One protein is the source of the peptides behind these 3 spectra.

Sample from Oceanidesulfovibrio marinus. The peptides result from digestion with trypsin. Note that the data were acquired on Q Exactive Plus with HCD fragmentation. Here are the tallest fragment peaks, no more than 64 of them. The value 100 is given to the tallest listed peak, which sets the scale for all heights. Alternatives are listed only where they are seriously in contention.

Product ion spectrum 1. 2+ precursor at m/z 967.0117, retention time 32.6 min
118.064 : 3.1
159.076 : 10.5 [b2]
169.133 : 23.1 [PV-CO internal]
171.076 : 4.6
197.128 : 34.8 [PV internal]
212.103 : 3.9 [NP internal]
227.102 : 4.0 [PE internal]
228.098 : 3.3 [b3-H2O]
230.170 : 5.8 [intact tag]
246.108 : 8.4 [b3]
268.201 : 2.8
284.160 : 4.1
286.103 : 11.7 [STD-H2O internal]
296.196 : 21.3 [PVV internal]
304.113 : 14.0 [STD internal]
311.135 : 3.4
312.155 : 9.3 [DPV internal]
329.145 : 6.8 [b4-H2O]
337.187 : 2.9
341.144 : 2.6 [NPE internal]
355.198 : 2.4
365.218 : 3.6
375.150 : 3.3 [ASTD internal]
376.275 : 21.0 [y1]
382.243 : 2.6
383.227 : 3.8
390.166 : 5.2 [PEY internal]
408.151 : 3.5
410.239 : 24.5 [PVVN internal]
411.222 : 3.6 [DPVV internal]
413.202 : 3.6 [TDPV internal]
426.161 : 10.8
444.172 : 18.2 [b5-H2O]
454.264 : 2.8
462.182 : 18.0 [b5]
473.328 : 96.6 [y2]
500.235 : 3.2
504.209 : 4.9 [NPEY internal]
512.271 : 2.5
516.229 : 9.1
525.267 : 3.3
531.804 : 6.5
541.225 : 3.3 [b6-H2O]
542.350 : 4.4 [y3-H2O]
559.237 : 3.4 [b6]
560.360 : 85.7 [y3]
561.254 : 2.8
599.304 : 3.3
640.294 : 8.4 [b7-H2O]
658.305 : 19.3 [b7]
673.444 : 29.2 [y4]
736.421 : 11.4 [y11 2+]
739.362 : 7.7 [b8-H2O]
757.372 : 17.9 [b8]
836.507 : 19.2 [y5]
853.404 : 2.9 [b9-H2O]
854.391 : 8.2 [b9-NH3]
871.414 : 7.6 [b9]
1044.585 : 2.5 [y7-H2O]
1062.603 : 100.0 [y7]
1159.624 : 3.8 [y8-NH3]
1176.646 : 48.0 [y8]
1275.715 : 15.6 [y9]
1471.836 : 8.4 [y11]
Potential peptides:
* SASTDPVVNPEYISPK[TMT6plex]	99%

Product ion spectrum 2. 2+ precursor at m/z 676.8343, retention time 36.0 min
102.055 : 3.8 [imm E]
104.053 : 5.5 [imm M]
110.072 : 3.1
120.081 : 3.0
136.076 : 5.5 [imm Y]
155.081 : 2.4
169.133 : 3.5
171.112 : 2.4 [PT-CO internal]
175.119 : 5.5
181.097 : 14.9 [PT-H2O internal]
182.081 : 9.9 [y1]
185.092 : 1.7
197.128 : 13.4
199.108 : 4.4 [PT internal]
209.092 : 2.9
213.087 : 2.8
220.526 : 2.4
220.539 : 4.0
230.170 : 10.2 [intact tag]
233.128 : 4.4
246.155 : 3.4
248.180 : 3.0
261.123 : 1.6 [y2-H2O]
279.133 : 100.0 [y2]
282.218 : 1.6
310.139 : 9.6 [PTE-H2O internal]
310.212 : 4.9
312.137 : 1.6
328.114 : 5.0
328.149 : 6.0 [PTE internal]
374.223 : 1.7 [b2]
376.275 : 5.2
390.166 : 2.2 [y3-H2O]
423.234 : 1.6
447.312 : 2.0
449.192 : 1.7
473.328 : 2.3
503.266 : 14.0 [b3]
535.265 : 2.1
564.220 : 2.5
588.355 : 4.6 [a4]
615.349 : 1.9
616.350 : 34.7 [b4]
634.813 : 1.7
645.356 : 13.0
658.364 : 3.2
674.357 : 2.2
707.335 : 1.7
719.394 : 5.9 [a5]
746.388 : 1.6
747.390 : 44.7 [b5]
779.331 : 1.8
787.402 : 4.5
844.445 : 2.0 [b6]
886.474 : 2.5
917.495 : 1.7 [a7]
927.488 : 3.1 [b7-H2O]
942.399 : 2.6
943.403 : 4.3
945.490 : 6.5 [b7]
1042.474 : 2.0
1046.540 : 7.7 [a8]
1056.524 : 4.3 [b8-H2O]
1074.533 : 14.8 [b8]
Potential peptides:
* [TMT6plex]-GSEIMPTEPY	99%

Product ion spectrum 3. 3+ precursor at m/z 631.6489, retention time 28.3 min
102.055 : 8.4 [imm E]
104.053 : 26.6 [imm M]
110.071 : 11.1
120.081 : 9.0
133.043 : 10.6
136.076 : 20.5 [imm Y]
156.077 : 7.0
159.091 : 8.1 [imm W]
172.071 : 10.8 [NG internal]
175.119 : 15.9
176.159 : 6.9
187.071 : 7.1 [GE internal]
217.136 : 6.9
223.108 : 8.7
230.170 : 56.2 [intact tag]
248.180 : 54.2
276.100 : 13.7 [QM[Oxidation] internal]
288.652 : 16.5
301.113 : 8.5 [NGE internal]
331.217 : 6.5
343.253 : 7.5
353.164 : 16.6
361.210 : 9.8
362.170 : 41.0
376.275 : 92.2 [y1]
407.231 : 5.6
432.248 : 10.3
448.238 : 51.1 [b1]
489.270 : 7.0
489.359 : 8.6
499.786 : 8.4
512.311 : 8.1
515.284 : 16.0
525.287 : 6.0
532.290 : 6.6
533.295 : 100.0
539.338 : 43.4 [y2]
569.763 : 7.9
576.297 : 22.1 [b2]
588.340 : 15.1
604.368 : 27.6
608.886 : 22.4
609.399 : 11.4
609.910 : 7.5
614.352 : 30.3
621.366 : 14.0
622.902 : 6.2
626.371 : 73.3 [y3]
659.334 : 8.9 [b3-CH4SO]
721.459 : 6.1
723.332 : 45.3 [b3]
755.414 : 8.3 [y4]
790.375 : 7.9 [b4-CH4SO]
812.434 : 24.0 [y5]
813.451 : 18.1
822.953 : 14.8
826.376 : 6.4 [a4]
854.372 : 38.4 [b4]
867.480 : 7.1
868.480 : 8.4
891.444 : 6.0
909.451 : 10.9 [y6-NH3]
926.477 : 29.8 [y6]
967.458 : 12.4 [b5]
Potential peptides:
* [TMT6plex]-W[Dioxidation]QM[Oxidation]MINGESYK[TMT6plex]	90%

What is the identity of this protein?
Adenylyl-sulfate reductase subunit alpha (DQK91_00230, A0A6P1ZPA3).

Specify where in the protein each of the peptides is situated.
WQMMINGESYK (161-171), GSEIMPTEPY (404-413), SASTDPVVNPEYISPK (523-538).

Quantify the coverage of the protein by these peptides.
Of the 664 residues in the protein, the peptides cover 37, or 6%.